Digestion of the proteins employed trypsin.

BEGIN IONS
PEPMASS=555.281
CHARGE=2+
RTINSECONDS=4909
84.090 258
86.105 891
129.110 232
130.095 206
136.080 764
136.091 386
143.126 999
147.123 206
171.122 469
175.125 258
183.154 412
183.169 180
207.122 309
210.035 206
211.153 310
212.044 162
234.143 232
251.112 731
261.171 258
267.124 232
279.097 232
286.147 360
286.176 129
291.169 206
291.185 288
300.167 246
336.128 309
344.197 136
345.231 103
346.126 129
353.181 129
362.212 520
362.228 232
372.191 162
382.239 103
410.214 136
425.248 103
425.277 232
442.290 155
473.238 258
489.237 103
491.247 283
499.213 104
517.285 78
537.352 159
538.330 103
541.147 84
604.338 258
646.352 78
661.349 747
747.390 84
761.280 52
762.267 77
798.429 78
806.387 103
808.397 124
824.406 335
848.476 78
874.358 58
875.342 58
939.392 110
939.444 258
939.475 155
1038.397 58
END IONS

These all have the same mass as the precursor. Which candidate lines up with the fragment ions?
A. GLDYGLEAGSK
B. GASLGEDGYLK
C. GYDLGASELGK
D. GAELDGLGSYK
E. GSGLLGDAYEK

(A)

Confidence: 0.99
Assignments:
ion	m/z
y2	234.143
y3	291.169
y4-H2O	344.197
y5-H2O	473.238
y5	491.247
y6	604.338
y7	661.349
y8	824.406
y9	939.444